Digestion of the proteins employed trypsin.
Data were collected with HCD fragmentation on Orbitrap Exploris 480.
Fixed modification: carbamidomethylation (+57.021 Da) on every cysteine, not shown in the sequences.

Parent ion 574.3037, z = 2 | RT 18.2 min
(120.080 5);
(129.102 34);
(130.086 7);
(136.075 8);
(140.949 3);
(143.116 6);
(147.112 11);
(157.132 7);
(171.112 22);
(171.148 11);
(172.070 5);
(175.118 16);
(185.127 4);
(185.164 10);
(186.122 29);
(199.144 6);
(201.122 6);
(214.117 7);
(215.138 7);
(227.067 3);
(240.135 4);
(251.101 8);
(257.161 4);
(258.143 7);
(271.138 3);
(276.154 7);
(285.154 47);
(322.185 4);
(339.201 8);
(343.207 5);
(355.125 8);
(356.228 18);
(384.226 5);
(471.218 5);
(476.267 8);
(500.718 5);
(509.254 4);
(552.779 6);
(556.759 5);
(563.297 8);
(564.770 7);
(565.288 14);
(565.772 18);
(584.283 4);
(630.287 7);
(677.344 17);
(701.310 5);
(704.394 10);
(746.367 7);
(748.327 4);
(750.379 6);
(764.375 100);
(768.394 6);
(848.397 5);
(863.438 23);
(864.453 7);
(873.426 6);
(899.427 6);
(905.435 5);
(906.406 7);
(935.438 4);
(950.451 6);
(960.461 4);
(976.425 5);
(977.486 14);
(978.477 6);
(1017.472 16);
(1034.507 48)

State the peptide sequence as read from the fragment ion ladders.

The 2+ precursor ion, m/z 574.3037, has neutral mass 1146.593 Da.

Stepping through the y ions from the C-terminus, beginning from water plus a proton (19.018):
y1 147.112: +128.094 = K
y2 276.154: +129.042 = E
y4 476.267: +200.113 = a gap (could be L/I + S, or T + V, in either order)
y5 563.297: +87.030 = S
y6 677.344: +114.047 = N
y7 764.375: +87.031 = S
y8 863.438: +99.063 = V
y9 977.486: +114.048 = N
y10 1034.507: +57.021 = G
Gap between the last y ion and the whole peptide (MH+): 113.09 = L/I

Reading from the N-terminal end, the b series starts at a proton (1.007):
b2 171.112: +170.105 = a gap (could be A + V, or G + L/I, in either order)
b3 285.154: +114.042 = N
b4 384.226: +99.072 = V

Putting the steps together: LGNVSNS<200.113>EK. This is not a full sequence. Read L as L or I.

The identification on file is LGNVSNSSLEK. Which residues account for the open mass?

The gap of 200.113 is SL, calculated 200.116.
The peptide's calculated mass is 1146.588 Da.

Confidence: 99%
Peak assignments: 147.112 (y1), 276.154 (y2), 476.267 (y4), 563.297 (y5), 677.344 (y6), 764.375 (y7), 863.438 (y8), 977.486 (y9), 1034.507 (y10), 171.112 (b2), 285.154 (b3), 384.226 (b4), 129.102 (y1-H2O), 130.086 (y1-NH3), 258.143 (y2-H2O), 746.367 (y7-H2O), 960.461 (y9-NH3), 1017.472 (y10-NH3), 143.116 (a2), 257.161 (a3), 356.228 (a4), 565.288 (prec-H2O 2+), 172.070 (internal GN), 186.122 (internal NV-CO), 201.122 (internal SL), 214.117 (internal NV), 271.138 (internal GNV)